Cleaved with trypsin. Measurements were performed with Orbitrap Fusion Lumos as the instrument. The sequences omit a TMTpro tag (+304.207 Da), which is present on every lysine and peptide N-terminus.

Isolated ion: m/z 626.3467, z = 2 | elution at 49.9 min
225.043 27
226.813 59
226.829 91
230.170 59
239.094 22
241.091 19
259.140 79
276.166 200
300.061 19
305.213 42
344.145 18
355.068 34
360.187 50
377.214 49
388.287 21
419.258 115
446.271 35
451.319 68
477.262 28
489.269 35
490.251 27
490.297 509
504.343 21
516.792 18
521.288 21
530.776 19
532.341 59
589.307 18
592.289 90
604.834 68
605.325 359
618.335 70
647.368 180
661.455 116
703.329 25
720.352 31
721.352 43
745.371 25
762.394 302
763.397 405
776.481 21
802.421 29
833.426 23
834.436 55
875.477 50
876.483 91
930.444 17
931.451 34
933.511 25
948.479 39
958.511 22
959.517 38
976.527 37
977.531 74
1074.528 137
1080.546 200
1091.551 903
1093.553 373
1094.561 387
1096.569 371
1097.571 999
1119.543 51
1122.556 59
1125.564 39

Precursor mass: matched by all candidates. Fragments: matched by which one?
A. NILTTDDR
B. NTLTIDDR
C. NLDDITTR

C, i.e. NLDDITTR.

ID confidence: very strong
Annotation: 259.140 y2-NH3, 276.166 y2, 305.213 intact tag, 344.145 internal LDD, 360.187 y3-NH3, 377.214 y3, 419.258 b1, 490.297 y4, 504.343 a2, 532.341 b2, 605.325 y5, 647.368 b3, 703.329 y6-NH3, 720.352 y6, 745.371 b4-NH3, 762.394 b4, 875.477 b5, 958.511 b6-H2O, 976.527 b6